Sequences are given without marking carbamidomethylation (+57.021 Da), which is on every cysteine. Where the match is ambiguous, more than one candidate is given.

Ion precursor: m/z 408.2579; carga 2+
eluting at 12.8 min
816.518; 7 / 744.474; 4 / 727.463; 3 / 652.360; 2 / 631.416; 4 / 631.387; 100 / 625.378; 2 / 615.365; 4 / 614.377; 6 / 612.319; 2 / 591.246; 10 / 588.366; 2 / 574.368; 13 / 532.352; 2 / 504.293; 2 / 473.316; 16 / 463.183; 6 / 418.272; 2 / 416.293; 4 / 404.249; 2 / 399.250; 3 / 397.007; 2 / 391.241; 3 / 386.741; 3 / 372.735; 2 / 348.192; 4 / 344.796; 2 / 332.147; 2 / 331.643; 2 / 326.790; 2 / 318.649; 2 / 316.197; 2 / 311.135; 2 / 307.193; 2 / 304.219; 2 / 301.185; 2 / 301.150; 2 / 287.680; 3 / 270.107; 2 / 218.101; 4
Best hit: ALGTGLKR
Conf.: very high
Modified residues: none; Calculated mass: 814.5025 Da; Precursor mass error: -1.5 ppm; Matched intensity: 60%; Backbone bonds with an ion: 5 of 7; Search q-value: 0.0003; Protein: Holo-[acyl-carrier-protein] synthase (acpS, B8H624); Measured neutral mass: 814.501 Da; Residues the ladder does not order: L6-R8
Marked peaks: [(307.19, "y6-H2O 2+"), (316.20, "y6 2+"), (372.74, "y7 2+"), (399.25, "precursor-H2O 2+"), (416.29, "y3"), (473.32, "y4"), (574.37, "y5"), (631.39, "y6"), (744.47, "y7")]

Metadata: Derived from Caulobacter vibrioides NA1000. The sample: strain: NA1000; medium: PYE. The peptides result from digestion with trypsin. Note that the instrument was timsTOF Pro.